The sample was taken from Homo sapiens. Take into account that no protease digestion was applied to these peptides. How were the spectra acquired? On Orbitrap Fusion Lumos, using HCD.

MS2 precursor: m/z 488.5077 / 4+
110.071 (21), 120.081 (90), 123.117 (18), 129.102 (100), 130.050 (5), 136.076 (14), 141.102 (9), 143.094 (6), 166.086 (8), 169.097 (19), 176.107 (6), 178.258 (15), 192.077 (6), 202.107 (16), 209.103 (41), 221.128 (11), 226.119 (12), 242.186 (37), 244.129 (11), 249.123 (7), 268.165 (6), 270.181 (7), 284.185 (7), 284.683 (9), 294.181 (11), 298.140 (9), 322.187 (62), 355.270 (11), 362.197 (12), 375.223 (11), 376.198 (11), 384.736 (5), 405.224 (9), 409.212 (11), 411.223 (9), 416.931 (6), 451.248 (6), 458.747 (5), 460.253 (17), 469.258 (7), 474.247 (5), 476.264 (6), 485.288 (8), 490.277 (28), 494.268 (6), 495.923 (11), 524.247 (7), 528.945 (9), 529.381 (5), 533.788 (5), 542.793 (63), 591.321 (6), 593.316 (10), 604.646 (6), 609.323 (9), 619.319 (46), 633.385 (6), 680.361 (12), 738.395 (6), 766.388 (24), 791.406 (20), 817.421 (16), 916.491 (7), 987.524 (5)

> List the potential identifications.
AHLPAEFTPAVHASLDKF [99%]

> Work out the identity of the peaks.
110.071 is immonium H, 120.081 is immonium F, 141.102 is int. PA-CO, 166.086 is y1, 169.097 is int. PA, 209.103 is b2, 221.128 is int. FT-CO, 244.129 is int. DK, 249.123 is int. FT, 268.165 is int. PAV, 294.181 is y2, 298.140 is int. PAE, 322.187 is b3, 362.197 is y10^3, 405.224 is int. PAVH, 409.212 is y3, 411.223 is int. LPAE, 458.747 is y8^2, 476.264 is int. PAVHA, 490.277 is b5, 494.268 is y9^2, 533.788 is y10-H2O^2, 542.793 is y10^2, 591.321 is a6, 593.316 is y11^2, 609.323 is y5, 619.319 is b6, 680.361 is y6, 738.395 is a7, 766.388 is b7, 817.421 is y7, 916.491 is y8, 987.524 is y9

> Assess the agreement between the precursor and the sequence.
Since the calculated m/z is 488.5073, the error works out to +0.9 ppm.

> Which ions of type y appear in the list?
y1, y2, y3, y5, y6, y7, y8, y9, y10 and y11.

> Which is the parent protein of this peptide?
Hemoglobin subunit alpha (HBA1, P69905), residues 112 to 129.

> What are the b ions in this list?
b2, b3, b5, b6 and b7.